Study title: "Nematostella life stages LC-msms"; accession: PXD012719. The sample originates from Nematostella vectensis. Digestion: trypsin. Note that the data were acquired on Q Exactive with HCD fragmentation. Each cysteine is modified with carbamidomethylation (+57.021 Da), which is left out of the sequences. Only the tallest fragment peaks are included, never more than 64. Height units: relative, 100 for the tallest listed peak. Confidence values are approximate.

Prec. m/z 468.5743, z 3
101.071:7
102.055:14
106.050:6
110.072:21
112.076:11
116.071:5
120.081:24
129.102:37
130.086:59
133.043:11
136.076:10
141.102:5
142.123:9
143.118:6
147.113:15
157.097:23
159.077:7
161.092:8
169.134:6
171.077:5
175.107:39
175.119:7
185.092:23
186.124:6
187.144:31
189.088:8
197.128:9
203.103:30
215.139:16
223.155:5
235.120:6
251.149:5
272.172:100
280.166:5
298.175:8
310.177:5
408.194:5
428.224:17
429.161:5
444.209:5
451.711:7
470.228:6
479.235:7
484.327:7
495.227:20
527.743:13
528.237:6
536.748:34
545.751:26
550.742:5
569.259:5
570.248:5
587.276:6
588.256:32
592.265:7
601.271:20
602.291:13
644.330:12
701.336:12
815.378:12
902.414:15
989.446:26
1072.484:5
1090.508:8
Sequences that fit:
#1 GKQQSQNFVDPR (90%)
Modified residues: none | Elemental formula: C59H94N20O20 | Error: +4.1 ppm | Matched intensity: 17% | Bond coverage: 4 of 11 | Taxon: Nematostella vectensis | Measured neutral mass: 1402.701 Da
Annotated peaks: 272.17 = y2, 120.08 = F immonium, 1090.51 = y9, 175.12 = y1, 101.07 = Q immonium, 186.12 = b2, 235.12 = y4-17^2